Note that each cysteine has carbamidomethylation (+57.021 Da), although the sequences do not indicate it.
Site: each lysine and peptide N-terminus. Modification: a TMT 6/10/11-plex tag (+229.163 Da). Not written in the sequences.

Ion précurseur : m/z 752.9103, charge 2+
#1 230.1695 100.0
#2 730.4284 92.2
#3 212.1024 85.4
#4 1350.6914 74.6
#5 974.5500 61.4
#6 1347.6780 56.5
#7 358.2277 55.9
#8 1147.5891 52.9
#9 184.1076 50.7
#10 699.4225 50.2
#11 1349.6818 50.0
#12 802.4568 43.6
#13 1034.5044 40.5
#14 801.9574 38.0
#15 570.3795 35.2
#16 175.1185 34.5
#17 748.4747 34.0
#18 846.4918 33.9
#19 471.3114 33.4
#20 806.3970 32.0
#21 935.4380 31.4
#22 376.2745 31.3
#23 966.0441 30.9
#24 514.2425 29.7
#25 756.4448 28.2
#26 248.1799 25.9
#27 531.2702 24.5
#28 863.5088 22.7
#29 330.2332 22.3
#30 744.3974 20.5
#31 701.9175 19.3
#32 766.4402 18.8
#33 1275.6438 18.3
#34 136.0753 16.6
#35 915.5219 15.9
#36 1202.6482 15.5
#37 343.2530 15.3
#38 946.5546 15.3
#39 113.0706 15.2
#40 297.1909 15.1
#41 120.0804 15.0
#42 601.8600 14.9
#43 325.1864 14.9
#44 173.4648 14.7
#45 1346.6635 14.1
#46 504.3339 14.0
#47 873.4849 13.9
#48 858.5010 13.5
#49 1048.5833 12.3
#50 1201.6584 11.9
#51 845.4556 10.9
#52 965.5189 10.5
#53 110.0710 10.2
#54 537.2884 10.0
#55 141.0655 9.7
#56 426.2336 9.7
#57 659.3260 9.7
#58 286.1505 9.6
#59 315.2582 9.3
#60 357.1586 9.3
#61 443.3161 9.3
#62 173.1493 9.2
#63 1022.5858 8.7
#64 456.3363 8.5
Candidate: QLVEFQPMQR (prob. 0.99)
PTMs: only the fixed ones | Monoisotopic mass: 1503.8071 Da | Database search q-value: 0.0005 | Taxon: Chaetomium thermophilum | Residues the ladder does not order: P7-M8
Annotated peaks:
#1 230.1695 100.0 tag ion
#2 730.4284 92.2 none
#3 212.1024 85.4 none
#4 1350.6914 74.6 none
#5 974.5500 61.4 b6
#6 1347.6780 56.5 none
#7 358.2277 55.9 b1
#8 1147.5891 52.9 y9
#9 184.1076 50.7 none
#10 699.4225 50.2 b4
#11 1349.6818 50.0 none
#12 802.4568 43.6 none
#13 1034.5044 40.5 y8
#14 801.9574 38.0 none
#15 570.3795 35.2 b3
#16 175.1185 34.5 y1
#17 748.4747 34.0 none
#18 846.4918 33.9 b5
#19 471.3114 33.4 b2
#20 806.3970 32.0 y6
#21 935.4380 31.4 y7
#22 376.2745 31.3 none
#23 966.0441 30.9 none
#24 514.2425 29.7 y4-NH3
#25 756.4448 28.2 none
#26 248.1799 25.9 none
#27 531.2702 24.5 y4
#28 863.5088 22.7 none
#29 330.2332 22.3 a1
#30 744.3974 20.5 parent-NH3++
#31 701.9175 19.3 none
#32 766.4402 18.8 none
#33 1275.6438 18.3 none
#34 136.0753 16.6 none
#35 915.5219 15.9 none
#36 1202.6482 15.5 b8
#37 343.2530 15.3 none
#38 946.5546 15.3 a6
#39 113.0706 15.2 none
#40 297.1909 15.1 none
#41 120.0804 15.0 imm F
#42 601.8600 14.9 none
#43 325.1864 14.9 none
#44 173.4648 14.7 none
#45 1346.6635 14.1 none
#46 504.3339 14.0 none
#47 873.4849 13.9 none
#48 858.5010 13.5 none
#49 1048.5833 12.3 none
#50 1201.6584 11.9 none
#51 845.4556 10.9 none
#52 965.5189 10.5 none
#53 110.0710 10.2 none
#54 537.2884 10.0 none
#55 141.0655 9.7 none
#56 426.2336 9.7 none
#57 659.3260 9.7 y5
#58 286.1505 9.6 y2-NH3
#59 315.2582 9.3 none
#60 357.1586 9.3 internal QPM
#61 443.3161 9.3 a2
#62 173.1493 9.2 none
#63 1022.5858 8.7 none
#64 456.3363 8.5 none

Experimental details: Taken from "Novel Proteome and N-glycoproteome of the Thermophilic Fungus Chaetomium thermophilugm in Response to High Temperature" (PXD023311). Sample species: Thermochaetoides thermophila. Recorded for this sample: strain: CGMCC 3.17990; material: mycelium; medium: CCM medium; time: 3 days growth; temperature: 30, 50 and 55 °C mixed in one TMT set; fraction: 12. The protease used was trypsin. Note that the data were acquired on Q Exactive Plus with HCD fragmentation.